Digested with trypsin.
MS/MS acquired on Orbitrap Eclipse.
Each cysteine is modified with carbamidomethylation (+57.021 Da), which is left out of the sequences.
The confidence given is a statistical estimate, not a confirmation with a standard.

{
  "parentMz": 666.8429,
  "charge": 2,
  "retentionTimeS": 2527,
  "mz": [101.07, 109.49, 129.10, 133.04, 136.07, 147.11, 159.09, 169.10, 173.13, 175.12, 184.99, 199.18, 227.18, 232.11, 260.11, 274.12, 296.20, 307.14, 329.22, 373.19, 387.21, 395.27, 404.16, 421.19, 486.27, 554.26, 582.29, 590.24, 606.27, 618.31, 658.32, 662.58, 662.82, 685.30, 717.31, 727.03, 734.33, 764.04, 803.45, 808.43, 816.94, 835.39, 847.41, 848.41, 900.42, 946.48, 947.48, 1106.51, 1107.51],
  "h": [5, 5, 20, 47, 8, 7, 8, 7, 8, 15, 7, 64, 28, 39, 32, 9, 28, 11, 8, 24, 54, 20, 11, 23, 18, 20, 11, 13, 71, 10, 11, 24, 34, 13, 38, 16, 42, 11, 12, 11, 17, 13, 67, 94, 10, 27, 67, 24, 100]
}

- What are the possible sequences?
  LLCVIQGQNCK
Chance of being right: 0.99

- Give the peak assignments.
  147.11 is y1, 307.14 is y2, 421.19 is y3, 606.27 is y5, 734.33 is y6, 847.41 is y7, 946.48 is y8, 1106.51 is y9, 227.18 is b2, 387.21 is b3, 486.27 is b4, 129.10 is y1-H2O, 404.16 is y3-NH3, 717.31 is y6-NH3, 199.18 is a2, 373.19 is internal-LCV, 101.07 is imm. Q, 133.04 is imm. C(cam)

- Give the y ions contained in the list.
  y1, y2, y3, y5, y6, y7, y8 and y9.

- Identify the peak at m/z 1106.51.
  The ion at m/z 1106.51 is y9, corresponding to the last 9 residues (CVIQGQNCK), charge 1+.

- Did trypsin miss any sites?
  No, none.

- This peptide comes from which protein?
  Uncharacterized protein (TGME49_211030, A0A125YG59), residues 97 to 107.